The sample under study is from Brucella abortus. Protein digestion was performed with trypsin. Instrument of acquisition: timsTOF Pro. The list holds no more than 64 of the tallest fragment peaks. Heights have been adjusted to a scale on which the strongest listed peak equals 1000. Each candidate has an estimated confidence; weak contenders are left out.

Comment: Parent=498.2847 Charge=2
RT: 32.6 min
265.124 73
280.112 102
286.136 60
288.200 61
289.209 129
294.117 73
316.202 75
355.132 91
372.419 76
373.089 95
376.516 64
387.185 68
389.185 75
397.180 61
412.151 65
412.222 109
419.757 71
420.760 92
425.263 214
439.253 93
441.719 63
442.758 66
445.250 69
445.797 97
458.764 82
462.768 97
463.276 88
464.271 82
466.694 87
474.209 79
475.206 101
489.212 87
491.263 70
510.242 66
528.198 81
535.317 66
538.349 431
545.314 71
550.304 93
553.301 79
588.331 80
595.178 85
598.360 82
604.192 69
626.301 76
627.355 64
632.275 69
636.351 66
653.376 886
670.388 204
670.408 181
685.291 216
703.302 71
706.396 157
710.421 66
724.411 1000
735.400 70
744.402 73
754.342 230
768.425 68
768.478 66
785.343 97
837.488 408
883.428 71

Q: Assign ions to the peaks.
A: 425.263 y3 +LHR, 538.349 y4 +I, 653.376 y5 +D, 724.411 y6 +A, 837.488 y7 +I, 462.768 y8^2 +S, 636.351 y5-NH3, 706.396 y6-H2O, 553.301 b6-H2O, 387.185 int. SIAD

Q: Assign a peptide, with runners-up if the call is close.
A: ASIADILHR (99%)

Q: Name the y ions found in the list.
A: y3, y4, y5, y6, y7 and y8.